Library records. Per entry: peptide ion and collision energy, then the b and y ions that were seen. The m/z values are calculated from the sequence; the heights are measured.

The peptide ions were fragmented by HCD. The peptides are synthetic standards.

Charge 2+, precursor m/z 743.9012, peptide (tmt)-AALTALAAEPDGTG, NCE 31
- 177.087 / 30 y2
- 234.108 / 20 y3
- 301.207 / 30 b1
- 349.135 / 30 y4
- 372.244 / 60 b2
- 446.188 / 1000 y5
- 485.328 / 130 b3
- 575.231 / 30 y6
- 586.376 / 140 b4
- 657.413 / 430 b5
- 770.497 / 470 b6
- 841.534 / 490 b7
- 912.572 / 420 b8
- 1041.614 / 760 b9
- 1253.694 / 10 b11

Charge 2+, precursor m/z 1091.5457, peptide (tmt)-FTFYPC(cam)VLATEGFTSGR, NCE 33
- 175.119 / 90 y1
- 232.140 / 40 y2
- 319.172 / 40 y3
- 377.239 / 490 b1
- 420.220 / 50 y4
- 478.286 / 480 b2
- 567.289 / 20 y5
- 624.310 / 350 y6
- 625.355 / 790 b3
- 697.840 / 40 y13^2
- 753.353 / 60 y7
- 779.372 / 20 y14^2
- 788.418 / 1000 b4
- 854.400 / 90 y8
- 885.471 / 20 b5
- 925.437 / 130 y9
- 1038.521 / 150 y10
- 1045.501 / 100 b6
- 1137.590 / 50 y11
- 1144.570 / 100 b7
- 1257.654 / 70 b8
- 1297.620 / 50 y12
- 1328.691 / 40 b9
- 1394.673 / 710 y13
- 1429.739 / 10 b10
- 1557.737 / 150 y14
- 1704.805 / 70 y15
- 1762.871 / 10 b13
- 1805.853 / 70 y16

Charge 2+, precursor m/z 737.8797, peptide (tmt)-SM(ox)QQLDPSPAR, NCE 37
- 175.119 / 60 y1
- 317.202 / 30 b1
- 343.209 / 20 y3
- 527.294 / 1000 y5
- 720.355 / 10 b4
- 833.439 / 10 b5
- 883.463 / 30 y8
- 948.466 / 150 b6
- 1011.522 / 10 y9

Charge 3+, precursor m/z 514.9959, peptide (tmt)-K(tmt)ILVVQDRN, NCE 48
- 133.061 / 120 y1
- 289.162 / 330 y2
- 294.218 / 530 b1^2
- 350.760 / 570 b2^2
- 404.189 / 40 y3
- 407.302 / 1000 b3^2
- 456.836 / 480 b4^2
- 506.370 / 130 b5^2
- 532.247 / 50 y4
- 570.399 / 20 b6^2
- 587.428 / 140 b1
- 627.913 / 60 b7^2
- 631.316 / 60 y5
- 700.512 / 60 b2
- 730.384 / 70 y6
- 813.596 / 60 b3
- 843.468 / 60 y7
- 912.665 / 30 b4
- 956.552 / 30 y8

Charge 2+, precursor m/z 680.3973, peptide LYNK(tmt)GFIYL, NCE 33
- 132.102 / 60 y1
- 277.155 / 310 b2
- 295.165 / 1000 y2
- 374.731 / 60 b4^2
- 408.249 / 90 y3
- 476.776 / 190 b6^2
- 533.318 / 110 b7^2
- 748.456 / 240 b4
- 805.477 / 150 b5
- 952.545 / 960 b6
- 1065.629 / 550 b7
- 1083.640 / 190 y7

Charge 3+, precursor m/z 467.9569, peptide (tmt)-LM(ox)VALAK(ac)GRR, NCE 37
- 175.119 / 1000 y1
- 194.624 / 50 y3^2
- 279.677 / 110 y4^2
- 315.196 / 280 y5^2
- 343.254 / 500 b1
- 371.738 / 180 y6^2
- 388.242 / 280 y3
- 407.256 / 200 y7^2
- 456.791 / 350 y8^2
- 490.290 / 630 b2
- 558.347 / 260 y4
- 589.358 / 690 b3
- 614.376 / 100 b9^2
- 629.384 / 360 y5
- 660.395 / 390 b4
- 742.468 / 150 y6
- 773.479 / 120 b5
- 813.505 / 130 y7
- 844.516 / 50 b6

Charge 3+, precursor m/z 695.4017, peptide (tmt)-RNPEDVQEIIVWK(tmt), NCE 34
- 250.661 / 40 b2^2
- 281.681 / 20 y2^2
- 331.215 / 30 y3^2
- 363.708 / 40 b4^2
- 376.276 / 330 y1
- 386.271 / 20 b1
- 421.222 / 660 b5^2
- 470.756 / 60 b6^2
- 500.314 / 20 b2
- 534.785 / 240 b7^2
- 562.355 / 660 y2
- 599.307 / 1000 b8^2
- 655.849 / 660 b9^2
- 661.423 / 430 y3
- 712.391 / 340 b10^2
- 761.925 / 120 b11^2
- 774.508 / 210 y4
- 841.437 / 40 b5
- 887.592 / 50 y5
- 940.505 / 10 b6
- 1016.634 / 30 y6
- 1068.564 / 10 b7
- 1197.606 / 40 b8
- 1243.761 / 20 y8
- 1310.690 / 20 b9

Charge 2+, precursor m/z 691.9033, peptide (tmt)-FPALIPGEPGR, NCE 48
- 175.119 / 480 y1
- 232.140 / 40 y2
- 329.193 / 1000 y3
- 377.239 / 580 b1
- 458.236 / 20 y4
- 474.291 / 110 b2
- 515.257 / 30 y5
- 545.328 / 360 b3
- 612.310 / 300 y6
- 658.413 / 210 b4
- 725.394 / 40 y7
- 771.497 / 30 b5
- 838.478 / 30 y8
- 909.515 / 20 y9
- 1006.568 / 120 y10

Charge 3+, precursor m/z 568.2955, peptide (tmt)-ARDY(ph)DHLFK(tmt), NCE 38
- 229.158 / 10 b2^2
- 286.671 / 100 b3^2
- 301.207 / 10 b1
- 376.276 / 240 y1
- 387.247 / 50 y4^2
- 408.186 / 50 b4^2
- 457.308 / 10 b2
- 465.700 / 1000 b5^2
- 523.344 / 590 y2
- 534.229 / 380 b6^2
- 566.276 / 30 y6^2
- 572.335 / 40 b3
- 590.771 / 100 b7^2
- 636.428 / 190 y3
- 664.305 / 30 b8^2
- 773.487 / 140 y4
- 930.392 / 60 b5
- 1067.451 / 30 b6

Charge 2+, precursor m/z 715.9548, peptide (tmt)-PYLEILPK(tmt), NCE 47
- 327.223 / 30 b1
- 376.276 / 320 y1
- 473.328 / 1000 y2
- 490.286 / 500 b2
- 586.413 / 110 y3
- 603.370 / 380 b3
- 699.497 / 20 y4
- 732.413 / 890 b4
- 828.539 / 20 y5
- 845.497 / 180 b5
- 958.581 / 30 b6

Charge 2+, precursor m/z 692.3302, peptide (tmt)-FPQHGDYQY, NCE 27
- 182.081 / 20 y1
- 310.140 / 70 y2
- 370.208 / 90 b4^2
- 377.239 / 140 b1
- 398.719 / 90 b5^2
- 456.232 / 700 b6^2
- 473.203 / 40 y3
- 474.291 / 20 b2
- 537.764 / 550 b7^2
- 601.793 / 1000 b8^2
- 645.251 / 20 y5
- 739.409 / 250 b4
- 782.310 / 100 y6
- 796.430 / 70 b5
- 911.457 / 220 b6
- 1007.422 / 60 y8
- 1074.521 / 140 b7
- 1202.579 / 10 b8

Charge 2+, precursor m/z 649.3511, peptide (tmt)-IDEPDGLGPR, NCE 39
- 175.119 / 90 y1
- 272.172 / 60 y2
- 329.193 / 60 y3
- 343.254 / 160 b1
- 442.277 / 20 y4
- 458.281 / 470 b2
- 499.299 / 1000 y5
- 587.324 / 250 b3
- 614.326 / 20 y6
- 684.377 / 10 b4
- 711.378 / 230 y7
- 799.404 / 200 b5
- 840.421 / 170 y8
- 856.425 / 120 b6
- 955.448 / 70 y9
- 969.509 / 40 b7
- 1026.531 / 40 b8